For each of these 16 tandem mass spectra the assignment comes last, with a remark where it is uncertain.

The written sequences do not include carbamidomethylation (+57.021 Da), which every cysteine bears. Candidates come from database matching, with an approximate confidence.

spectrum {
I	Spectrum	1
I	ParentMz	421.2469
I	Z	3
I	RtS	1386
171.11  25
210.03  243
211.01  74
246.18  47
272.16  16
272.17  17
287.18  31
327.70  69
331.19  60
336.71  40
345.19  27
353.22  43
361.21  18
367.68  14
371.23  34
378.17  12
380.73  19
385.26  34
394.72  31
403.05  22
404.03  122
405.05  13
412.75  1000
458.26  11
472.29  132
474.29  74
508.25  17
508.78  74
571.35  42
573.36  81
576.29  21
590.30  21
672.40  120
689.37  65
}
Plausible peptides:
1. VPHGAGGIVLDVK - probable
Mass error: -0.1 ppm
Fragment matches: 246.18 = y2+; 287.18 = y5++; 345.19 = b8++; 361.21 = y3+; 394.72 = b9++; 474.29 = y4+; 508.78 = b11++; 573.36 = y5+; 576.29 = b7+; 689.37 = b8+

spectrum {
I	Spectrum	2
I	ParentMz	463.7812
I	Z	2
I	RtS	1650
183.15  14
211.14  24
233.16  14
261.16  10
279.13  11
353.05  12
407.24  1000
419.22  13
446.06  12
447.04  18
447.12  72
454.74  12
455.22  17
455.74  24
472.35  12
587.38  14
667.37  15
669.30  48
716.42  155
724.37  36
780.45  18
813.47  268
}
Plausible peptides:
1. IPEDVILK - confident
Mass error: -0.6 ppm
Fragment matches: 183.15 = a2+; 211.14 = b2+; 407.24 = y7++; 455.22 = b4+; 472.35 = y4+; 587.38 = y5+; 667.37 = b6+; 716.42 = y6+; 780.45 = b7+; 813.47 = y7+

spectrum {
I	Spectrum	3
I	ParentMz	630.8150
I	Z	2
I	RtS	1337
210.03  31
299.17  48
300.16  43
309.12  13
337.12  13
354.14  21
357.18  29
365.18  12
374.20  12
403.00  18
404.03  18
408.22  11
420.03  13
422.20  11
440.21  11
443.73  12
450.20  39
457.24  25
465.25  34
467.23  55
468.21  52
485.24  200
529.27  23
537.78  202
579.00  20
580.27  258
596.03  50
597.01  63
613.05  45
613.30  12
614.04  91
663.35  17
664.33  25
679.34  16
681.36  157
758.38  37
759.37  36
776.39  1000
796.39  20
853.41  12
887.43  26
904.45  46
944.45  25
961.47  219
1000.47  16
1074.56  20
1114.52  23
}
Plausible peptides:
1. WILCPICGNK - probable
Mass error: -0.0 ppm
Fragment matches: 529.27 = y9-NH3++; 537.78 = y9++; 944.45 = y8-NH3+; 961.47 = y8+; 1074.56 = y9+

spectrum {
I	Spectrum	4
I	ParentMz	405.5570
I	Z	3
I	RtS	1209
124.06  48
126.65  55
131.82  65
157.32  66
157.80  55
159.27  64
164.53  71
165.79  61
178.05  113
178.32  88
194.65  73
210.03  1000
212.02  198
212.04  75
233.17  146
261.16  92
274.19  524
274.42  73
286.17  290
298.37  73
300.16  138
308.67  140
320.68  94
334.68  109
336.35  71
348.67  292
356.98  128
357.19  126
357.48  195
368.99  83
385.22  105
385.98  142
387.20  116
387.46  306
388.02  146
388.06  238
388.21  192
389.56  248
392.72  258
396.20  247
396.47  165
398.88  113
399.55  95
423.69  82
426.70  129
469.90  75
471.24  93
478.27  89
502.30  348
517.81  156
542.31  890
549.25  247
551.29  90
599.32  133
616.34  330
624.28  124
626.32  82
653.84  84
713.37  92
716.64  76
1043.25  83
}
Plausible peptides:
1. MKEPLNVEVR - confident
Mass error: +0.2 ppm
Fragment matches: 274.19 = y2+; 300.16 = b5++; 308.67 = y5++; 348.67 = b6-NH3++; 357.19 = b6++; 385.22 = y3-H2O+; 399.55 = p-H2O+++; 471.24 = b8++; 478.27 = y8++; 502.30 = y4+; 542.31 = y9++; 599.32 = b5+; 616.34 = y5+; 713.37 = b6+

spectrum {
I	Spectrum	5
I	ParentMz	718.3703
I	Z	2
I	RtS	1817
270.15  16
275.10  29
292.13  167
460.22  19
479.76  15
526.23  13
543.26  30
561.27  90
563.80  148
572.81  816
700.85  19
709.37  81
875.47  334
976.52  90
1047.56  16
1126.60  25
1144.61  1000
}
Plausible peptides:
1. YQPATPTFLNAGR - probable
Mass error: +0.3 ppm
Fragment matches: 270.15 = int. PAT; 275.10 = b2-NH3+; 292.13 = b2+; 460.22 = b4+; 479.76 = y9-H2O++; 543.26 = b5-H2O+; 561.27 = b5+; 563.80 = y11-H2O++; 572.81 = y11++; 709.37 = p-H2O++; 875.47 = y8+; 976.52 = y9+; 1047.56 = y10+; 1126.60 = y11-H2O+; 1144.61 = y11+

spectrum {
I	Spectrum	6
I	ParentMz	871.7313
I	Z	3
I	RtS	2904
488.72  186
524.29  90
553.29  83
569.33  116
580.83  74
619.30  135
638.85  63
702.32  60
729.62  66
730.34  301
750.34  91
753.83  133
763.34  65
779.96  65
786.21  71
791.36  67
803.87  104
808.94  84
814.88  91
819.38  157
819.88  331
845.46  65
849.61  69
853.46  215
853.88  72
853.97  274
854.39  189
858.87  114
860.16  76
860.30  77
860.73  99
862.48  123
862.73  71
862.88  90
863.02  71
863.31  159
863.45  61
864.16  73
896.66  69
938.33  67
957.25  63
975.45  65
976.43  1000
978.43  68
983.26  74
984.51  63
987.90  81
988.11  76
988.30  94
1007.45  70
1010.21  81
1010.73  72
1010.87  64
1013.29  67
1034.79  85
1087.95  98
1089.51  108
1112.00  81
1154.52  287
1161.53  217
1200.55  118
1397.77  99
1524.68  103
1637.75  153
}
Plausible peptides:
1. NVIIEDCYFGPSELPEMGSWNR - probable
Mass error: +1.7 ppm
Fragment matches: 488.72 = y8++; 569.33 = b5+; 619.30 = y5+; 730.34 = y13++; 750.34 = y6+; 803.87 = y14++; 976.43 = y8+; 1007.45 = b8+; 1089.51 = y9+; 1154.52 = b9+; 1200.55 = y20++; 1524.68 = b13+; 1637.75 = b14+

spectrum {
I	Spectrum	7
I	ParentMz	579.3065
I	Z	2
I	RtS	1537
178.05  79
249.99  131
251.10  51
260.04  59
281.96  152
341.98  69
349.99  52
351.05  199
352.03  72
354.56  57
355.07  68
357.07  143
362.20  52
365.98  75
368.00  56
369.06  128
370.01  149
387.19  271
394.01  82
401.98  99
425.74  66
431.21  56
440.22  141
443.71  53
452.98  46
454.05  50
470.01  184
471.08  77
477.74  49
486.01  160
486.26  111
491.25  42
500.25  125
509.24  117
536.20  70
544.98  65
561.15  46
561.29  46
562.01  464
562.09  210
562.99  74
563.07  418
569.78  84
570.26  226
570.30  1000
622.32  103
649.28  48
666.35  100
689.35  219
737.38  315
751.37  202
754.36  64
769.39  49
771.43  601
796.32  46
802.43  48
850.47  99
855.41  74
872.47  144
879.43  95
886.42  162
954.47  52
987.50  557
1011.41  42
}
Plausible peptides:
1. AVDTPIDGIEK - probable
Mass error: +0.8 ppm
Fragment matches: 387.19 = b4+; 561.29 = y5+; 570.30 = p-H2O++; 751.37 = b8-H2O+; 771.43 = y7+; 872.47 = y8+; 987.50 = y9+

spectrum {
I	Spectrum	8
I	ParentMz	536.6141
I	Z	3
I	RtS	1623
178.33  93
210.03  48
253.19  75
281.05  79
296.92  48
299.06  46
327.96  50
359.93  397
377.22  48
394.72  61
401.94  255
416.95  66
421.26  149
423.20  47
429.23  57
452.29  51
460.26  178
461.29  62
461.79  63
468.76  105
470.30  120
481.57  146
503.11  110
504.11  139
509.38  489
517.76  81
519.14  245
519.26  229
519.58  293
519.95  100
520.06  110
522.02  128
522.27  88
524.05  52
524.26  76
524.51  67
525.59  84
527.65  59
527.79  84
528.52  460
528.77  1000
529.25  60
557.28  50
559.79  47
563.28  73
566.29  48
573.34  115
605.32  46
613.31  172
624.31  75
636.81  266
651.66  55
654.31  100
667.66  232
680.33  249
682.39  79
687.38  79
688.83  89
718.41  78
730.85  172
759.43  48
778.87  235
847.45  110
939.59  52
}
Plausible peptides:
1. TPVVSGNVSLYNETK - possible
Fragment matches: 654.31 = y5+

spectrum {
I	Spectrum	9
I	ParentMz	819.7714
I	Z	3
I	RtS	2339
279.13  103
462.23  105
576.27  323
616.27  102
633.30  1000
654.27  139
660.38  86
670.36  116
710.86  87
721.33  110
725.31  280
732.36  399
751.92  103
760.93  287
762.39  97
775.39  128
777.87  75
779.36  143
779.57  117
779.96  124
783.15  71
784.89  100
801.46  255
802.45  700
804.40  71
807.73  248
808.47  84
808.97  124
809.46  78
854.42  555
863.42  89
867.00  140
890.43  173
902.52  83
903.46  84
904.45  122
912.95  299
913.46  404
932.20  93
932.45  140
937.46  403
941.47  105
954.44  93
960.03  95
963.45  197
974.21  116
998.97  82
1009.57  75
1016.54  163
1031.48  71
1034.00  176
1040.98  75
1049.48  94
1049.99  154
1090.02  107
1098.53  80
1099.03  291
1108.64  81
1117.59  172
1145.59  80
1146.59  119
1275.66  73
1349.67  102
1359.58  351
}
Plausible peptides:
1. VRDPLEVTVVGQNIIVADDNYK - probable
Mass error: +0.5 ppm
Fragment matches: 654.27 = y5+; 725.31 = y6+; 751.92 = b14-H2O++; 760.93 = b14++; 808.47 = b15-H2O++; 808.97 = b15-H2O++ 13C; 809.46 = b7+; 867.00 = b16++; 902.52 = b17++; 937.46 = y8+; 960.03 = b18++; 1009.57 = b9+; 1108.64 = b10+; 1349.67 = y12+

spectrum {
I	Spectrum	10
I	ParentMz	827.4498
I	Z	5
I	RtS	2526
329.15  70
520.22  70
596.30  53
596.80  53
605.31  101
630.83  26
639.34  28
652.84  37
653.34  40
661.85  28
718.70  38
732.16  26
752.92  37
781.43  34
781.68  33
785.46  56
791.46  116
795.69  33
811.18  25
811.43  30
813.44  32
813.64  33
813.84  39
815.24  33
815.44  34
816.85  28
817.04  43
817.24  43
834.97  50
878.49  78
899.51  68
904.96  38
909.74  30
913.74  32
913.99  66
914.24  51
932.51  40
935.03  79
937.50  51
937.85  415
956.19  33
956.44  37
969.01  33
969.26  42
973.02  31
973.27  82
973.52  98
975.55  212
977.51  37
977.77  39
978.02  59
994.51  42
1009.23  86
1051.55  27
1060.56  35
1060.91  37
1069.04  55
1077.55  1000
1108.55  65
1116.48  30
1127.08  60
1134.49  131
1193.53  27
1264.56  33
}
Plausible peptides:
1. IITHPNFNGNTLDNDIMLIKLSSPATLNSRVATVSLPR - probable
Mass error: +0.6 ppm
Fragment matches: 596.30 = b11-H2O++; 596.80 = b11-NH3++; 605.31 = b11++; 652.84 = b12-H2O++; 653.34 = b12-NH3++; 661.85 = b12++; 785.46 = y22+++; 791.46 = y15++; 834.97 = y16++; 878.49 = y17++; 899.51 = y25+++; 935.03 = y18++; 937.50 = b8+; 937.85 = y26+++; 975.55 = y27+++; 994.51 = b9+; 1009.23 = y28+++; 1069.04 = b19++; 1108.55 = b10+

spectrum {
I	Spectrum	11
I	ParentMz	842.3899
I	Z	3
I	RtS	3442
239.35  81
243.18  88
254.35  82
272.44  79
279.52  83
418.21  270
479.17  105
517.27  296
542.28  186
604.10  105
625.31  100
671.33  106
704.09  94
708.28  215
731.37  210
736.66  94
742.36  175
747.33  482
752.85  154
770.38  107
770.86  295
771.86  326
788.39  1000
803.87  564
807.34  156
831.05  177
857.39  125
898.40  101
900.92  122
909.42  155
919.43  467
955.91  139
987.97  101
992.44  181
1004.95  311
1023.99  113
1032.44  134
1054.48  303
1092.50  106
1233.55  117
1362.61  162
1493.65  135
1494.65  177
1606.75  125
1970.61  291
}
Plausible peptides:
1. LEDAIEADQTFEMLMGDVVENR - confident
Mass error: +0.7 ppm
Fragment matches: 418.21 = y3+; 517.27 = y4+; 542.28 = b5+; 671.33 = b6+; 731.37 = y6+; 742.36 = b7+; 770.38 = y7-H2O+; 770.86 = y13++; 788.39 = y7+; 857.39 = b8+; 919.43 = y8+; 992.44 = y17++; 1362.61 = b12+; 1493.65 = b13+; 1494.65 = b13+ 13C; 1606.75 = b14+

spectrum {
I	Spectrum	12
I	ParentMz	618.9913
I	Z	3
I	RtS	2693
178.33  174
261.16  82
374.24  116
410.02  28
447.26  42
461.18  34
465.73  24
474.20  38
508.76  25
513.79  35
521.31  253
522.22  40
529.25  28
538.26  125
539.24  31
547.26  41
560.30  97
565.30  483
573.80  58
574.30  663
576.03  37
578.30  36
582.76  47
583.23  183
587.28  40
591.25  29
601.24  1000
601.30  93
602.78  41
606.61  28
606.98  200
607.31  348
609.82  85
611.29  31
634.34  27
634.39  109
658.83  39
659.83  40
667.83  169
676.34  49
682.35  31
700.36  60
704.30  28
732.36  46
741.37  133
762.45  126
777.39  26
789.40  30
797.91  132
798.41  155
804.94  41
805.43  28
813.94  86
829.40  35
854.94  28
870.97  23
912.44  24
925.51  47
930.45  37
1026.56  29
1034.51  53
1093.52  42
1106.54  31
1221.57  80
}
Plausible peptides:
1. NNTGSLIETYQIFLNK - confident
Mass error: -0.1 ppm
Fragment matches: 261.16 = y2+; 374.24 = y3+; 474.20 = b5+; 513.79 = y8++; 521.31 = y4+; 522.22 = int. ETYQ; 578.30 = y9++; 587.28 = b6+; 634.39 = y5+; 682.35 = b7-H2O+; 700.36 = b7+; 762.45 = y6+; 804.94 = y14-H2O++; 805.43 = y14-NH3++; 813.94 = y14++; 829.40 = b8+; 870.97 = y15++; 912.44 = b9-H2O+; 925.51 = y7+; 930.45 = b9+; 1026.56 = y8+; 1093.52 = b10+; 1221.57 = b11+

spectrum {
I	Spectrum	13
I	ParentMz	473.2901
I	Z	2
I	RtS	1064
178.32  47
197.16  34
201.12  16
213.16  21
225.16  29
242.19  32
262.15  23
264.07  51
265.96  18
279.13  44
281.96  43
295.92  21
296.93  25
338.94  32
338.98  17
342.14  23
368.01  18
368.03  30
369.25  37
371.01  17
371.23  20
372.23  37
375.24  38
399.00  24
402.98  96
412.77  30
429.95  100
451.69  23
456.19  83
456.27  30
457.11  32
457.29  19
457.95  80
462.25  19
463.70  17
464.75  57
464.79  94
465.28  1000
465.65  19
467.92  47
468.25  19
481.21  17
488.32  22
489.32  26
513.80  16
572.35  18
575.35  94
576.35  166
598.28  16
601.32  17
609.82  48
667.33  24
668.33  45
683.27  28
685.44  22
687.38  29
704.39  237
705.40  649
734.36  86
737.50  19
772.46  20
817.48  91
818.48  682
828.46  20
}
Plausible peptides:
1. KIESLLSR - probable
Mass error: +0.2 ppm
Fragment matches: 225.16 = b2-NH3+; 242.19 = b2+; 262.15 = y2+; 371.23 = b3+; 375.24 = y3+; 488.32 = y4+; 575.35 = y5+; 704.39 = y6+; 817.48 = y7+

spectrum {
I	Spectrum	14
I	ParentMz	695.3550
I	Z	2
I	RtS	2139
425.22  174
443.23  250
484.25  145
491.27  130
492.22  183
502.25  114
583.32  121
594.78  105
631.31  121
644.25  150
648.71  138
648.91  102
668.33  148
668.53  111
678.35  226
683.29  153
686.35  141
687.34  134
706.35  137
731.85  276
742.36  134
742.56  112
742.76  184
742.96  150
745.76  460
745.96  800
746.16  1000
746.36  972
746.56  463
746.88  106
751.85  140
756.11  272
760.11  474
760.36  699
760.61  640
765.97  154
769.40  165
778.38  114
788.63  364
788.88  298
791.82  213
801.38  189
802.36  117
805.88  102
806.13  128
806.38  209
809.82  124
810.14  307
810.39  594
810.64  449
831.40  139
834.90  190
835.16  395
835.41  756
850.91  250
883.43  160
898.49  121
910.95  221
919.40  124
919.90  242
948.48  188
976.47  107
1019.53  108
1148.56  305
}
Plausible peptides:
1. IQEALETLMEGR - probable
Mass error: -1.1 ppm
Fragment matches: 492.22 = y4+; 686.35 = p-H2O++; 706.35 = y6+; 835.41 = y7+; 898.49 = b8+; 948.48 = y8+; 1019.53 = y9+; 1148.56 = y10+

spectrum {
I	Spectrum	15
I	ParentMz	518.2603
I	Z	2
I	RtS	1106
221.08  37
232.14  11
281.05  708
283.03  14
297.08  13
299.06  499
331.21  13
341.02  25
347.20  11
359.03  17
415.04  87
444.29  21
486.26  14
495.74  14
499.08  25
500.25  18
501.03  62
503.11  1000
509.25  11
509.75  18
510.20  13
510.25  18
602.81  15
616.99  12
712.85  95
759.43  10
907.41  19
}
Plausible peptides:
1. M(+15.99)EDTVIVGR - probable
Mass error: -0.6 ppm
Fragment matches: 232.14 = y2+; 331.21 = y3+; 444.29 = y4+; 486.26 = p-CH4SO++; 509.25 = p-H2O++; 509.75 = p-NH3++; 759.43 = y7+

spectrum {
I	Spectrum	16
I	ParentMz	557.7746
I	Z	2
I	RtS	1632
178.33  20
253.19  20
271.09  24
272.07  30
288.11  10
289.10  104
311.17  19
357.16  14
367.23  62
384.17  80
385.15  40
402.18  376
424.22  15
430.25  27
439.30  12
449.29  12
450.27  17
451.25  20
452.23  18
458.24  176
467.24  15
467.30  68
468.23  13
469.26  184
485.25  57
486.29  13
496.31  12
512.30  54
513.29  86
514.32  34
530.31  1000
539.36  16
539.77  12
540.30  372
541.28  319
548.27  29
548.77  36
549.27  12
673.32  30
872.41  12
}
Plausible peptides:
1. EIAQYFTDK - probable
Mass error: +0.4 ppm
Fragment matches: 424.22 = b4-H2O+; 548.77 = p-H2O++; 549.27 = p-NH3++; 673.32 = y5+; 872.41 = y7+

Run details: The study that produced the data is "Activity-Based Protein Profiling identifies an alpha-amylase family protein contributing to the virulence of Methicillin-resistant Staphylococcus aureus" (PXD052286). The sample is from Staphylococcus aureus. Sample details: strain: USA300 JE2; material: cells; medium: tryptic soy agar with 100 mM MgCl2; time: 24 h growth; extract: streptavidin enrichment of probe-labelled proteins. Enzyme used for proteolysis: trypsin. The instrument in this experiment was LTQ Orbitrap; ions were fragmented by CID.